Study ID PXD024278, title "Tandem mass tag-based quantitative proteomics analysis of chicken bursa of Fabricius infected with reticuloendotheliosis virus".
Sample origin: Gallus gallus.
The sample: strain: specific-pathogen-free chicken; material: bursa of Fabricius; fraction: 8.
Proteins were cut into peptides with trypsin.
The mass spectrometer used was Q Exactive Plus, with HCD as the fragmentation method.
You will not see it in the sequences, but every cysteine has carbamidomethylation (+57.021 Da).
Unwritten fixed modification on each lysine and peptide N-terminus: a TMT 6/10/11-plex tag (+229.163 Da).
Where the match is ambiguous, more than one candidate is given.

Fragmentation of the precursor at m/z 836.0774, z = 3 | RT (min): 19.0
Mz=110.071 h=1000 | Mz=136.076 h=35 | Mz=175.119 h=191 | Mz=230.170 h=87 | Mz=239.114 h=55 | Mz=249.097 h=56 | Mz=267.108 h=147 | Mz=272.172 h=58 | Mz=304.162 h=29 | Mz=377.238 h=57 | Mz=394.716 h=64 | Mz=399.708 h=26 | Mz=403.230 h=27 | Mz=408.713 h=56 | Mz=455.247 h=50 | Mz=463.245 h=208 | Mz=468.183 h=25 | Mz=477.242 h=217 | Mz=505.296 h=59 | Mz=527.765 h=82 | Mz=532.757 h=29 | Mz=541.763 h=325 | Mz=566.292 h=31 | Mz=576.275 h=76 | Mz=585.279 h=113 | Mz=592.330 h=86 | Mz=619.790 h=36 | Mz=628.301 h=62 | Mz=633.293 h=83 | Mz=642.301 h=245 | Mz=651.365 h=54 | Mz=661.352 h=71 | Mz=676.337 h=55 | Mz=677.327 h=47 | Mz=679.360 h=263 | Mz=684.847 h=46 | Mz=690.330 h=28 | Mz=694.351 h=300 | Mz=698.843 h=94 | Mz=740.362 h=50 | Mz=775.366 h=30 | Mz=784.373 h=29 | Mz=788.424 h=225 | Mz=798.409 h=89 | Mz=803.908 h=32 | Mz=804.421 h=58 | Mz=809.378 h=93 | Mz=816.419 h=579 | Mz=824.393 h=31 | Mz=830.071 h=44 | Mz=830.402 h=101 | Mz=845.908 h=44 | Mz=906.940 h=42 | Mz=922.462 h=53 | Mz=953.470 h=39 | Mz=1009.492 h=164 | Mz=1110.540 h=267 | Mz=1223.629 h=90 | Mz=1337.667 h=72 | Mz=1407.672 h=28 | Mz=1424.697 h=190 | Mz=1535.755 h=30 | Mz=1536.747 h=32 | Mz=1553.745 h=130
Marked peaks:
| m/z | ion |
|---|---|
| 175.119 | y1 |
| 304.162 | y2 |
| 403.230 | y3 |
| 566.292 | y4 |
| 694.351 | y5 |
| 809.378 | y6 |
| 922.462 | y7 |
| 1009.492 | y8 |
| 1110.540 | y9 |
| 1223.629 | y10 |
| 1337.667 | y11 |
| 1424.697 | y12 |
| 1553.745 | y13 |
| 845.908 | y14++ |
| 377.238 | b1 |
| 505.296 | b2 |
| 592.330 | b3 |
| 679.360 | b4 |
| 816.419 | b5 |
| 408.713 | b5++ |
| 953.470 | b6 |
| 477.242 | b6++ |
| 541.763 | b7++ |
| 585.279 | b8++ |
| 642.301 | b9++ |
| 698.843 | b10++ |
| 906.940 | b14++ |
| 676.337 | y5-H2O |
| 677.327 | y5-NH3 |
| 1407.672 | y12-NH3 |
| 661.352 | b4-H2O |
| 798.409 | b5-H2O |
| 399.708 | b5-H2O++ |
| 532.757 | b7-H2O++ |
| 576.275 | b8-H2O++ |
| 633.293 | b9-H2O++ |
| 690.330 | b10-NH3++ |
| 740.362 | b11-H2O++ |
| 784.373 | b12-NH3++ |
| 651.365 | a4 |
| 788.424 | a5 |
| 830.071 | prec-H2O+++ |
| 830.402 | prec-NH3+++ |
| 239.114 | int(HE-CO) |
| 249.097 | int(HE-H2O) |
| 267.108 | int(HE) |
| 468.183 | int(HESN) |
| 110.071 | immonium H |
| 136.076 | immonium Y |
| 230.170 | intact tag |
Matches:
#1 FQSSHHESNLTSLDQYVER [99%]
Calculated mass: 2505.2087 Da | Precursor mass error: +0.7 ppm | Bond coverage: 18 of 18 | Neutral mass: 2505.210 Da | Residues the ladder does not order: none